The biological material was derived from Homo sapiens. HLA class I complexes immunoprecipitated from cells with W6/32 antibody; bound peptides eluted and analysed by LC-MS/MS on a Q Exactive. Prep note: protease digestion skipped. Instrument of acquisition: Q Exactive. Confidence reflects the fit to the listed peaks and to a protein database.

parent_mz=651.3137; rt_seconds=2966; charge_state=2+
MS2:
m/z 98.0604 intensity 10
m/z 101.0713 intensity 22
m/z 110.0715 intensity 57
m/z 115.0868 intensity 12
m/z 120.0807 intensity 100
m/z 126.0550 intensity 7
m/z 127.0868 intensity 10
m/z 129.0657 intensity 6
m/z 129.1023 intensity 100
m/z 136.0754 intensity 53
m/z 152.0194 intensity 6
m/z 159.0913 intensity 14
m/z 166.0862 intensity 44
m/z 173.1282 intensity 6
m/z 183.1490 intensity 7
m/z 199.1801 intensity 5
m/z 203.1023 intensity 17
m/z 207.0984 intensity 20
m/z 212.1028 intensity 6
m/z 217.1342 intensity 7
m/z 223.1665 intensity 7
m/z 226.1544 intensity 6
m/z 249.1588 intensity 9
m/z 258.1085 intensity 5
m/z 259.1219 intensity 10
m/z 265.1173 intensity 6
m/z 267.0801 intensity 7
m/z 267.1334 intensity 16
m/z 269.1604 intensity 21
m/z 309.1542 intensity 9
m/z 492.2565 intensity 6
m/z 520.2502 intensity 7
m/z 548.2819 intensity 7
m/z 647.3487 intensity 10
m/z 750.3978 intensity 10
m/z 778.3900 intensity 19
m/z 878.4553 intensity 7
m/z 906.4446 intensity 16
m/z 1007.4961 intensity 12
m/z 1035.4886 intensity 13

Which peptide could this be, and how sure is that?
LYRDVMQETF
Conf.: very high
Not ruled out: none in contention

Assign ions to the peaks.
- Imm-Q, 101.0713
- Imm-F, 120.0807
- Imm-Y, 136.0754
- y1, 166.0862
- a2, 249.1588
- int QE, 258.1085
- y2, 267.1334
- b4, 548.2819
- b5, 647.3487
- a6, 750.3978
- b6, 778.3900
- a7, 878.4553
- b7, 906.4446
- a8, 1007.4961
- b8, 1035.4886